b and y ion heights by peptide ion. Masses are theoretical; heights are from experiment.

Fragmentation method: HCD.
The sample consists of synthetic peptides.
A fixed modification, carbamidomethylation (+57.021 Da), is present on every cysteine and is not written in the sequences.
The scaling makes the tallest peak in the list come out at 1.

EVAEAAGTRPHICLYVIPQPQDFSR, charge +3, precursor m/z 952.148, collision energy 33
175.119;0.055 y(1)
229.118;0.132 b(2)
262.151;0.020 y(2)
300.155;0.078 b(3)
375.182;0.024 y(6)^2+
409.219;0.228 y(3)
429.198;0.046 b(4)
487.738;0.037 y(8)^2+
500.235;0.036 b(5)
524.246;0.031 y(4)
544.280;0.013 y(9)^2+
560.281;0.081 b(11)^2+
571.272;0.019 b(6)
593.814;0.021 y(10)^2+
616.823;0.043 b(12)^2+
652.305;0.019 y(5)
696.838;0.263 b(13)^2+
749.358;0.314 y(6)
753.380;0.220 b(14)^2+
811.903;0.016 y(13)^2+
834.912;0.169 b(15)^2+
877.416;0.037 y(7)
884.446;0.053 b(16)^2+
885.442;0.095 b(9)
940.988;0.006 b(17)^2+
974.469;1.000 y(8)
1063.552;0.010 y(17)^2+
1087.553;0.189 y(9)
1114.076;0.012 y(18)^2+
1119.554;0.062 b(11)
1142.586;0.088 y(19)^2+
1178.105;0.091 y(20)^2+
1186.621;0.107 y(10)
1213.624;0.102 y(21)^2+
1232.638;0.037 b(12)
1278.145;0.048 y(22)^2+
1313.663;0.103 y(23)^2+
1349.685;0.072 y(11)
1392.669;0.004 b(13)
1462.769;0.027 y(12)
1505.753;0.009 b(14)
1622.800;0.029 y(13)
1668.816;0.007 b(15)
1767.885;0.008 b(16)
1880.969;0.009 b(17)

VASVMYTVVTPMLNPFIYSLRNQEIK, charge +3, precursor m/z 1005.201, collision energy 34
147.113;0.240 y(1)
171.113;0.514 b(2)
258.145;0.494 b(3)
260.197;0.169 y(2)
357.213;0.270 b(4)
754.417;0.298 y(12)^2+
787.442;0.167 y(6)
851.433;0.116 b(8)
982.027;0.918 y(16)^2+
987.558;0.193 y(8)
1032.551;0.226 y(17)^2+
1082.085;0.179 y(18)^2+
1131.619;0.175 y(19)^2+
1150.621;0.387 y(9)
1263.675;0.257 y(21)^2+
1263.706;0.257 y(10)
1507.827;1.000 y(12)
1621.870;0.366 y(13)
1963.047;0.169 y(16)

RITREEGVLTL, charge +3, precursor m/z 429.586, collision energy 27
132.102;0.396 y(1)
233.150;0.168 y(2)
371.240;0.011 b(3)
393.217;0.025 b(6)^2+
421.728;0.047 b(7)^2+
471.262;0.483 b(8)^2+
527.804;1.000 b(9)^2+
578.328;0.779 b(10)^2+
941.516;0.009 b(8)

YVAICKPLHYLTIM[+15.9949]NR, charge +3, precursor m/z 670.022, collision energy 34
175.119;0.515 y(1)
263.139;1.000 b(2)
334.176;0.559 b(3)
436.197;0.109 y(3)
532.271;0.213 y(8)^2+
549.281;0.103 y(4)
637.340;0.392 y(10)^2+
650.329;0.372 y(5)
701.387;0.185 y(11)^2+
763.413;0.383 y(6)
781.403;0.389 y(12)^2+
837.945;0.218 y(13)^2+
873.463;0.596 y(14)^2+
922.997;0.065 y(15)^2+
926.476;0.553 y(7)
945.523;0.051 b(8)
1063.535;0.288 y(8)
1082.582;0.065 b(9)
1176.619;0.126 y(9)
1273.672;0.516 y(10)

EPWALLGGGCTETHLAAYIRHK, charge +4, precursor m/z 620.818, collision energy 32
147.113;0.466 y(1)
227.103;0.124 b(2)
552.947;0.135 y(14)^3+
554.822;0.134 y(9)^2+
571.955;0.128 y(15)^3+
597.303;0.203 b(5)
605.346;0.121 y(10)^2+
628.656;0.149 y(17)^3+
669.867;0.144 y(11)^2+
710.387;0.174 b(6)
720.391;0.500 y(12)^2+
787.457;0.282 y(6)
800.407;0.110 y(13)^2+
824.430;0.128 b(8)
828.917;0.098 y(14)^2+
857.428;0.284 y(15)^2+
881.452;0.088 b(9)
885.939;1.000 y(16)^2+
942.481;0.206 y(17)^2+
971.578;0.141 y(8)

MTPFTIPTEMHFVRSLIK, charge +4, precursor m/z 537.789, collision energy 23
147.113;0.037 y(1)
233.095;0.224 b(2)
486.603;0.306 y(12)^3+
524.297;0.079 y(13)^3+
565.829;0.012 y(9)^2+
578.264;0.077 b(5)
607.003;0.035 y(15)^3+
630.350;0.038 y(10)^2+
639.354;1.000 y(16)^3+
673.036;0.094 y(17)^3+
680.874;0.063 y(11)^2+
729.400;0.529 y(12)^2+
836.466;0.123 y(14)^2+
910.000;0.039 y(15)^2+

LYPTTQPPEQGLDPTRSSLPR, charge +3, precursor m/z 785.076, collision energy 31
175.119;0.008 y(1)
272.172;0.010 y(2)
277.155;0.052 b(2)
374.207;0.003 b(3)
385.256;0.002 y(3)
457.264;0.152 y(8)^2+
472.288;0.003 y(4)
514.778;0.007 y(9)^2+
559.320;0.008 y(5)
576.303;0.005 b(5)
599.831;0.015 y(11)^2+
663.860;0.034 y(12)^2+
704.361;0.018 b(6)
728.381;0.018 y(13)^2+
776.908;0.109 y(14)^2+
825.434;1.000 y(15)^2+
889.463;0.072 y(16)^2+
913.521;0.103 y(8)
939.987;0.131 y(17)^2+
941.471;0.009 b(17)^2+
990.511;0.074 y(18)^2+
1039.037;0.229 y(19)^2+
1120.569;0.003 y(20)^2+

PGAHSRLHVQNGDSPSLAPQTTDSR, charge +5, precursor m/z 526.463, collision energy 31
155.081;0.086 b(2)
175.119;0.120 y(1)
226.119;0.299 b(3)
262.151;0.579 y(2)
363.178;0.045 b(4)
377.178;0.072 y(3)
399.879;0.023 b(11)^3+
402.696;1.000 y(7)^2+
418.887;0.032 b(12)^3+
428.730;0.108 b(8)^2+
438.215;0.084 y(8)^2+
457.229;0.122 b(13)^3+
478.226;0.113 y(4)
486.240;0.334 b(14)^3+
494.757;0.124 y(9)^2+
518.590;0.039 b(15)^3+
547.601;0.084 b(16)^3+
579.273;0.511 y(5)
599.315;0.094 b(11)^2+
627.826;0.039 b(12)^2+
685.340;0.405 b(13)^2+
707.332;0.214 y(6)
719.395;0.040 b(7)
728.856;0.640 b(14)^2+
804.385;0.698 y(7)
820.898;0.456 b(16)^2+
875.422;0.048 y(8)
877.440;0.057 b(17)^2+
955.522;0.160 b(9)

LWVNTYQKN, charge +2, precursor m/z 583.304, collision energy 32
133.061;0.076 y(1)
261.156;0.344 y(2)
300.171;1.000 b(2)
384.188;0.005 y(6)^2+
389.214;0.165 y(3)
399.239;0.044 b(3)
513.282;0.007 b(4)
526.762;0.015 y(8)^2+
552.278;0.141 y(4)
614.330;0.016 b(5)
653.325;0.156 y(5)
767.368;0.430 y(6)
777.393;0.015 b(6)
866.437;0.703 y(7)
905.452;0.005 b(7)
1052.516;0.114 y(8)

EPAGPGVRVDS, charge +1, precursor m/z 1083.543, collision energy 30
476.246;0.017 y(4)
509.235;0.006 b(6)
575.315;0.008 y(5)
608.304;0.029 b(7)
632.336;0.008 y(6)
729.389;0.044 y(7)
764.405;0.046 b(8)
786.410;0.067 y(8)
857.448;0.082 y(9)
863.473;0.018 b(9)
954.500;1.000 y(10)
978.500;0.441 b(10)

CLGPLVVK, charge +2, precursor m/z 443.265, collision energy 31
147.113;0.179 y(1)
246.181;0.261 y(2)
274.122;0.116 b(2)
278.197;0.050 y(5)^2+
306.708;0.010 y(6)^2+
331.143;0.100 b(3)
345.250;0.131 y(3)
363.250;0.004 y(7)^2+
458.334;0.038 y(4)
541.280;0.044 b(5)
555.386;0.146 y(5)
612.408;1.000 y(6)
640.349;0.036 b(6)
725.492;0.165 y(7)

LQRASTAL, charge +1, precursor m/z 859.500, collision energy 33
242.150;0.193 b(2)
398.251;0.236 b(3)
469.288;0.071 b(4)
556.320;0.046 b(5)
618.357;0.102 y(6)
657.368;0.061 b(6)
728.405;0.156 b(7)
746.416;1.000 y(7)

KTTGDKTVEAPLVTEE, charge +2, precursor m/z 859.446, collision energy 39
148.060;0.777 y(1)
230.150;0.367 b(2)
277.103;0.364 y(2)
378.151;0.238 y(3)
503.246;0.964 b(5)
516.272;0.294 b(10)^2+
564.798;0.638 b(11)^2+
621.340;0.220 b(12)^2+
631.341;0.606 b(6)
732.389;0.235 b(7)
831.457;0.531 b(8)
960.500;0.531 b(9)
1031.537;1.000 b(10)
1241.674;0.145 b(12)

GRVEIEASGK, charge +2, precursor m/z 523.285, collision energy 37
147.113;0.446 y(1)
204.134;0.684 y(2)
214.130;0.108 b(2)
291.166;0.525 y(3)
342.687;0.059 b(6)^2+
362.203;0.272 y(4)
378.206;0.017 b(7)^2+
442.241;0.353 b(4)
491.246;0.077 y(5)
555.325;0.249 b(5)
604.330;0.081 y(6)
684.367;1.000 b(6)
733.373;0.081 y(7)
755.405;0.511 b(7)
832.441;0.086 y(8)
842.437;0.336 b(8)
899.458;0.382 b(9)